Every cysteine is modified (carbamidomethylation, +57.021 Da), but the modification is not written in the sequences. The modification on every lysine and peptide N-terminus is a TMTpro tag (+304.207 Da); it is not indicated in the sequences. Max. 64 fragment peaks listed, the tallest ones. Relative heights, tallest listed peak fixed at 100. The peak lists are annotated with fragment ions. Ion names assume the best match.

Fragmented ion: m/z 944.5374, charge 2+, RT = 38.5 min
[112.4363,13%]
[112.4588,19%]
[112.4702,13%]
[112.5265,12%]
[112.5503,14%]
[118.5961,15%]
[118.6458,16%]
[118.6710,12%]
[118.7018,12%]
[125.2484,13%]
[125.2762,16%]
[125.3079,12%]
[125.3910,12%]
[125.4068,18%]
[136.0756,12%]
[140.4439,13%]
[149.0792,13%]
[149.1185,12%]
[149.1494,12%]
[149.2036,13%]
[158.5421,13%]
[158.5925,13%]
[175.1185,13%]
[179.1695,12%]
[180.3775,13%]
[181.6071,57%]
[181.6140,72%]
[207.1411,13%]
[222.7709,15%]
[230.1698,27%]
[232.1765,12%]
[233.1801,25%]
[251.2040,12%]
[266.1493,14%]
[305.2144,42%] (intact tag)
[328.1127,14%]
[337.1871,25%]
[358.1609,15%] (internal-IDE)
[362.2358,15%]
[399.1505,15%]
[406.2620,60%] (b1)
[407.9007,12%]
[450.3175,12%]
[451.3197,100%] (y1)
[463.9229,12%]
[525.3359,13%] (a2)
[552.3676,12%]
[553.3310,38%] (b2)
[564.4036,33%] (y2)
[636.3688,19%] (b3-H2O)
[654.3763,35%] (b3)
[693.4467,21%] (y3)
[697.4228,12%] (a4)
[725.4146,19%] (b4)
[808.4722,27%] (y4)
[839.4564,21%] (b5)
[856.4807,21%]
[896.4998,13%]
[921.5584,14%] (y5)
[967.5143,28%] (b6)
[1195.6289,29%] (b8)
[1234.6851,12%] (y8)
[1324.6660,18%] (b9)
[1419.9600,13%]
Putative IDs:
* TFTANQIDEIK [99%]
Molecular formula: C72[13C]14H140N16[15N]4O26 | Monoisotopic mass: 1887.0599 Da | Error: +0.2 ppm | Matched intensity: 43% | Backbone bonds with an ion: 10 of 10 | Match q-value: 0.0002 | Source protein: Actin-related protein 6 (ACTR6, Q9GZN1) | Species: Homo sapiens | Neutral mass: 1887.060 Da

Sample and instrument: The sample was prepared from Homo sapiens. Sample conditions: material: Merkel cell carcinoma cells. Protein digestion was performed with trypsin. MS/MS on Orbitrap Eclipse, fragmentation by HCD.